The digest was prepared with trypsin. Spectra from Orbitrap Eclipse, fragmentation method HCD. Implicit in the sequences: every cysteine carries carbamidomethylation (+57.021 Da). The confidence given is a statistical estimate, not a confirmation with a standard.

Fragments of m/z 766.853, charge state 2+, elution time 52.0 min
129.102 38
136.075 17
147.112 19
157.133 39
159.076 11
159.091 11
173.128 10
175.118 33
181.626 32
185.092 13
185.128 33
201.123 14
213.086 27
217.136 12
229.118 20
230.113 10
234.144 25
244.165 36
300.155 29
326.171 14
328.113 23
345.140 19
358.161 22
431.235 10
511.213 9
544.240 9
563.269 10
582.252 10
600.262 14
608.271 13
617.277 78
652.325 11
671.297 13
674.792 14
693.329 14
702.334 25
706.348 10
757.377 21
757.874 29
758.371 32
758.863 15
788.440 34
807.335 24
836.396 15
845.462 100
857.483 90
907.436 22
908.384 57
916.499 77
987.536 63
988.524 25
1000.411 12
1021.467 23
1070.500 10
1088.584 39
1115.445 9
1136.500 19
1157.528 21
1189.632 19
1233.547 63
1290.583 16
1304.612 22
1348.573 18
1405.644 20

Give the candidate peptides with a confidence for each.
ALDPDLTEDDVDSK (very strong)

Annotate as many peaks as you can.
147.11 y1; 234.14 y2; 563.27 y5; 807.34 y7; 908.38 y8; 1021.47 y9; 1136.50 y10; 1233.55 y11; 617.28 y11++; 1348.57 y12; 674.79 y12++; 185.13 b2; 300.16 b3; 129.10 y1-H2O; 608.27 y11-H2O++; 157.13 a2; 326.17 internal LDP; 328.11 internal DPD